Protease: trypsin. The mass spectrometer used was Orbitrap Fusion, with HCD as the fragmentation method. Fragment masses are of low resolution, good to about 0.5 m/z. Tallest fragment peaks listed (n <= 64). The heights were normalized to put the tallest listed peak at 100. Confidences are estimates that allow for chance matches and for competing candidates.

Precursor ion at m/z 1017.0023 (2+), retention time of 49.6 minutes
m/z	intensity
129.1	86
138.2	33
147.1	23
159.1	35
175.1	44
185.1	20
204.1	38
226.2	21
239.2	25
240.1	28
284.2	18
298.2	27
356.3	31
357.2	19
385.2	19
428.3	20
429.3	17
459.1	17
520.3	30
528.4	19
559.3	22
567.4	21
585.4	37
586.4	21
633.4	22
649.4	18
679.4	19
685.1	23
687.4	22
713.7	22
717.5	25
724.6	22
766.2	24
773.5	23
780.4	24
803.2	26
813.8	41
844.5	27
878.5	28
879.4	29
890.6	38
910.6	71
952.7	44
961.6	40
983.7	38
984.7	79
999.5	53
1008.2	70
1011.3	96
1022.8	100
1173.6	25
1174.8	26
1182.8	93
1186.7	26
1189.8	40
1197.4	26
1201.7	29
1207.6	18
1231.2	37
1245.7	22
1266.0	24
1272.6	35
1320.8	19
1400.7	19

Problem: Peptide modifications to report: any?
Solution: No modification to report.

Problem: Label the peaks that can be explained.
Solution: 147.1 = y1 +K | 773.5 = y6 | 844.5 = y7 +A | 1201.7 = y10 +EID | 1272.6 = y11 +A | 1400.7 = y12 +Q | 879.4 = y15^2 +KDI | 520.3 = b4 | 633.4 = b5 +I | 961.6 = b8 +QAE | 1189.8 = b10 +ID | 129.1 = y1-H2O | 1008.2 = prec-H2O^2

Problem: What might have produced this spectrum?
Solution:
  FEKDIQAEIDAHNDIFK	99%

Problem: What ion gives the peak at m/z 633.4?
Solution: The peak at m/z 633.4 is the ion b5, which here means the first 5 residues (FEKDI), charge 1+.

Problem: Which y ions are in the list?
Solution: y1, y6, y7, y10, y11, y12 and y15.

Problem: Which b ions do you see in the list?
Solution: b4, b5, b8 and b10.